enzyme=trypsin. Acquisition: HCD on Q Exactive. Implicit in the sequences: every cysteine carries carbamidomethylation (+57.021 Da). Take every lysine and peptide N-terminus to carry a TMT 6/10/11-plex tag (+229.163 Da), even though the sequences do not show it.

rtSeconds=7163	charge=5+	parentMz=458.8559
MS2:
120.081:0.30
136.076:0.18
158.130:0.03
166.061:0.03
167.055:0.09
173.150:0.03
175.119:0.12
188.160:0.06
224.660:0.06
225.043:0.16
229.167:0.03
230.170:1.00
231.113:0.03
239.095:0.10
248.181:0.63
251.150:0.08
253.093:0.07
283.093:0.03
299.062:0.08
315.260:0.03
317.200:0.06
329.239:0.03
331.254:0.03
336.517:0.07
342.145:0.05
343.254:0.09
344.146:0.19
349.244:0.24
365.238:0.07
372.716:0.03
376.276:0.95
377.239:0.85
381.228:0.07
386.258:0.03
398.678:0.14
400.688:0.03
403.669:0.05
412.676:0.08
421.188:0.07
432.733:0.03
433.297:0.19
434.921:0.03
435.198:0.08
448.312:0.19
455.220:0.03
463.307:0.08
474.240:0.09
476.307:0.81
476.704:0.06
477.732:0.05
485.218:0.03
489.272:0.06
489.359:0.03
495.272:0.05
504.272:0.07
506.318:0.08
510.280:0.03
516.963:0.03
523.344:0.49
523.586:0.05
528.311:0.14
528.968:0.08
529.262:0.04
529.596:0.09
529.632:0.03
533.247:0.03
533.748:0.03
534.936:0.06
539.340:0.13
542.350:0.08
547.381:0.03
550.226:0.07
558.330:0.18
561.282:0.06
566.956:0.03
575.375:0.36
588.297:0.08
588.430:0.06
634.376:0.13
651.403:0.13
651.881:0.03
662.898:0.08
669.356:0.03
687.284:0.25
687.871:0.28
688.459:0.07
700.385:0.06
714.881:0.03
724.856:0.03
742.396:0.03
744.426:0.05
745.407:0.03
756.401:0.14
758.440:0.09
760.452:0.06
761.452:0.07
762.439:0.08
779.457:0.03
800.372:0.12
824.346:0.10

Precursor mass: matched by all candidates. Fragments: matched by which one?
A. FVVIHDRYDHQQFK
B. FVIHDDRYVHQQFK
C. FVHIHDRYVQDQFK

Option A, FVVIHDRYDHQQFK. Matched b and y ions per candidate: 11 for A, 8 for B and 5 for C.

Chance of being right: 99%
Annotation: imm(F) (120.08), imm(Y) (136.08), whole tag (230.17), internal IH (251.15), internal HD (253.09), a1 (349.24), y1 (376.28), b1 (377.24), internal DRY (435.20), a2 (448.31), b2 (476.31), y2-NH3 (506.32), y2 (523.34), y10 3+ (534.94), a3 (547.38), internal DRYD (550.23), b3 (575.38), y3-NH3 (634.38), y3 (651.40), b9 2+ (687.87), b4 (688.46), y9-NH3 2+ (724.86), b10 2+ (756.40), y4-H2O (761.45), y4-NH3 (762.44), y4 (779.46)